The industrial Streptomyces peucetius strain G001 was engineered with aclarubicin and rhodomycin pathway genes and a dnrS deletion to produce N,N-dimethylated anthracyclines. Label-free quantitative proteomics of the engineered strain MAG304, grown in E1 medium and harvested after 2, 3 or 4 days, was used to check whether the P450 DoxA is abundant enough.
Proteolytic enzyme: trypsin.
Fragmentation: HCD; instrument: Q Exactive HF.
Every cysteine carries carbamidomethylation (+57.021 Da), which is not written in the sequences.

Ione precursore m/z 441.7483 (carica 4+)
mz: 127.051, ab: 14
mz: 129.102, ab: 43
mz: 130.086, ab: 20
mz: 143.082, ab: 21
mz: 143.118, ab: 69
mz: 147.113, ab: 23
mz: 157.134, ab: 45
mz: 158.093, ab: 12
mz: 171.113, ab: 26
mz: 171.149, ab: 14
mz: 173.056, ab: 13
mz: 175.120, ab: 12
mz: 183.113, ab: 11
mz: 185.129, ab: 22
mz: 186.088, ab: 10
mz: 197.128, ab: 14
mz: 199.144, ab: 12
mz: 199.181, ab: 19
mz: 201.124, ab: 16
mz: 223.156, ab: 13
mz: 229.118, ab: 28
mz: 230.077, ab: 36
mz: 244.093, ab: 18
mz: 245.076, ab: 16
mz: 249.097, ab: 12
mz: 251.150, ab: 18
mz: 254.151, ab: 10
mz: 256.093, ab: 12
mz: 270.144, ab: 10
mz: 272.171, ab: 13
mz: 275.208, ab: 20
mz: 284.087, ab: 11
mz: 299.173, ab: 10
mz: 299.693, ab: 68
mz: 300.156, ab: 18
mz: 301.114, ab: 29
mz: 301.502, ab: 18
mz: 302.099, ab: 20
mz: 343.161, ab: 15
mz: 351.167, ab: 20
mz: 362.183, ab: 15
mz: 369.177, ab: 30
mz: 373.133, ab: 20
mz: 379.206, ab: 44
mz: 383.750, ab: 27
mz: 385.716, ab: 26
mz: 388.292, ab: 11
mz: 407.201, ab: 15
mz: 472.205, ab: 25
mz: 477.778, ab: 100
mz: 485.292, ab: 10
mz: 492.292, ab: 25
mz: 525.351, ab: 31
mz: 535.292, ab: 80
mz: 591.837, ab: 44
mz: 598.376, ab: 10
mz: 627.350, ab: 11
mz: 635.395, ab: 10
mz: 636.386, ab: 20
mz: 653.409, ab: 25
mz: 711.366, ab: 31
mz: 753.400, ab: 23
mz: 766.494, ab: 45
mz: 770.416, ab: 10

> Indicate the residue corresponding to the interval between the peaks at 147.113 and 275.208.
Subtraction gives 128.095, which matches the residue mass of lysine (K) (128.095).

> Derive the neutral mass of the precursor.
By the relation M = (m/z − 1.00728) × 4, M is 1762.964 Da.

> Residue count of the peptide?
Residues: 16.

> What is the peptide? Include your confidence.
VAGDELDNAIIQHIKK
Est. probability: 99%

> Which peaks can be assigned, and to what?
m/z 147.11: y1
m/z 275.21: y2
m/z 388.29: y3
m/z 525.35: y4
m/z 653.41: y5
m/z 766.49: y6
m/z 383.75: y6²⁺
m/z 171.11: b2
m/z 343.16: b4
m/z 472.21: b5
m/z 129.10: y1-H2O
m/z 130.09: y1-NH3
m/z 636.39: y5-NH3
m/z 143.12: a2
m/z 244.09: int(AGD)
m/z 284.09: int(GDE-H2O)
m/z 299.17: int(NAI)
m/z 301.11: int(DNA)
m/z 302.10: int(GDE)
m/z 373.13: int(AGDE)
m/z 379.21: int(IQH)
m/z 492.29: int(IIQH)

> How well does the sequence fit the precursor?
The mass error is +3.6 ppm, as the calculated m/z is 441.7467.

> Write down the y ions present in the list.
y1, y2, y3, y4, y5 and y6.

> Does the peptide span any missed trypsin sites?
1 left uncut: after K15.